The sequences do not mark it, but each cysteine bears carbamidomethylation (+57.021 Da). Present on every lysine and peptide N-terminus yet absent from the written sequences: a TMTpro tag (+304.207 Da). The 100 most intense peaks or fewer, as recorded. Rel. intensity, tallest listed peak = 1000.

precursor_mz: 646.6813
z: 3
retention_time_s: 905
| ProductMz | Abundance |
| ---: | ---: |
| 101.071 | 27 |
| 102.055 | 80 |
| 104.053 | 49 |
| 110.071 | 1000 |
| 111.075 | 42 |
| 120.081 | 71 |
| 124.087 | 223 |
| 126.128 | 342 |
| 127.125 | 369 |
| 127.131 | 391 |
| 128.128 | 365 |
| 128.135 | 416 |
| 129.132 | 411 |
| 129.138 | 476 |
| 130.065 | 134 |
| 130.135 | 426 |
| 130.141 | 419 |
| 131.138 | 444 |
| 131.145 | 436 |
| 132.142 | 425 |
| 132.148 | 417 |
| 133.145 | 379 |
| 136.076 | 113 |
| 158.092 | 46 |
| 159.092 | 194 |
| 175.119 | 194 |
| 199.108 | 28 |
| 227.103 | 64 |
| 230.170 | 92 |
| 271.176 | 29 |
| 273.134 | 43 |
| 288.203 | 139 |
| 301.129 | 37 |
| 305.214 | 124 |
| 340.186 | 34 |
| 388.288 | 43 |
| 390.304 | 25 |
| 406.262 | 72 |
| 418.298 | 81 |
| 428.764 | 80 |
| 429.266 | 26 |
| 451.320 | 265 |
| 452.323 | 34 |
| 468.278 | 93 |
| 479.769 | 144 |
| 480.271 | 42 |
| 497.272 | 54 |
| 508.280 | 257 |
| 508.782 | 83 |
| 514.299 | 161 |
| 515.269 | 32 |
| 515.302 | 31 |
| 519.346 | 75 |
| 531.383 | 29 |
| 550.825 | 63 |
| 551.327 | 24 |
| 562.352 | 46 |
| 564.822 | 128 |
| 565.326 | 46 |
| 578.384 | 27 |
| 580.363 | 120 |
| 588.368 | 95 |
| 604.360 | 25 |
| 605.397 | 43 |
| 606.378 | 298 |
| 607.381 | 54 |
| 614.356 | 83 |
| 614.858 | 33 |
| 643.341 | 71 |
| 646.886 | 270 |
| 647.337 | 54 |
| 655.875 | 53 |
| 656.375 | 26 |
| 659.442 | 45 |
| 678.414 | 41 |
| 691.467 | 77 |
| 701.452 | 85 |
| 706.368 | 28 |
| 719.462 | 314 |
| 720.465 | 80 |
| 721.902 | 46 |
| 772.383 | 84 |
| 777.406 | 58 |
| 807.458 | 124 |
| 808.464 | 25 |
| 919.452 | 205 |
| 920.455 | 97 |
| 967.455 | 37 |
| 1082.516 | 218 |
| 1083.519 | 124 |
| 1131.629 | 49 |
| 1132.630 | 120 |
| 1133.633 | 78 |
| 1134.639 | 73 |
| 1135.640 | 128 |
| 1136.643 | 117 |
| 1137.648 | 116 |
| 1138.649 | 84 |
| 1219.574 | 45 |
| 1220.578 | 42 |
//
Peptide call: TLSLHYFEEPELR 99%
Chemical formula: C83[13C]7H137N19[15N]2O26 | Theoretical neutral mass: 1937.0219 Da | Error: +0.1 ppm | Bonds covered: 11 of 12 | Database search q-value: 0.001 | Protein: Cleavage and polyadenylation specificity factor subunit 1 (Cpsf1, Q9EPU4) | Location: 117-129 | Species: Mus musculus | Precursor neutral mass: 1937.022 Da | Residues whose order the peaks leave open: P10-E11
Peak labels: imm H at 110.07 | reporter ion at 129.14 | reporter ion at 131.14 | reporter ion at 131.15 | reporter ion at 130.14 | reporter ion at 132.14 | reporter ion at 130.14 | reporter ion at 132.15 | reporter ion at 128.14 | reporter ion at 129.13 | reporter ion at 127.13 | reporter ion at 133.15 | reporter ion at 127.13 | reporter ion at 128.13 | reporter ion at 126.13 | b4 at 719.46 | b3 at 606.38 | y8 at 1082.52 | y7 at 919.45 | y1 at 175.12 | y4 at 514.30 | y2 at 288.20 | whole tag at 305.21 | y8 M+1 at 1083.52 | imm Y at 136.08 | y7 M+1 at 920.46 | b3-H2O at 588.37 | b4-H2O at 701.45 | y6 at 772.38 | b5^2 at 428.76 | b4 M+1 at 720.47 | imm E at 102.06 | a4 at 691.47 | b2 at 519.35 | b1 at 406.26 | imm F at 120.08 | y5 at 643.34 | EP internal at 227.10 | b3 M+1 at 607.38 | y4-NH3 at 497.27 | y1-NH3 at 158.09 | y9 at 1219.57 | HY-CO internal at 273.13 | y9 M+1 at 1220.58 | imm H M+1 at 111.08 | HY internal at 301.13 | PEL internal at 340.19 | y4 M+1 at 515.30 | y2-NH3 at 271.18 | EP-CO internal at 199.11 | a3 at 578.38 | b5^2 M+1 at 429.27

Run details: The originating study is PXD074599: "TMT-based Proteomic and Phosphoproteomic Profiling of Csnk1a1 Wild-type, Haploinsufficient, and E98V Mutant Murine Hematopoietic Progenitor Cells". The sample was prepared from Mus musculus. Sample details: material: hematopoietic progenitor cells; extract: total proteome; mixed genotypes: Csnk1a1 wild type, heterozygous floxed, haploinsufficient, E98V mutant; fraction: 28. Enzyme used for proteolysis: trypsin. The mass spectrometer used was Orbitrap Exploris 480, with HCD as the fragmentation method.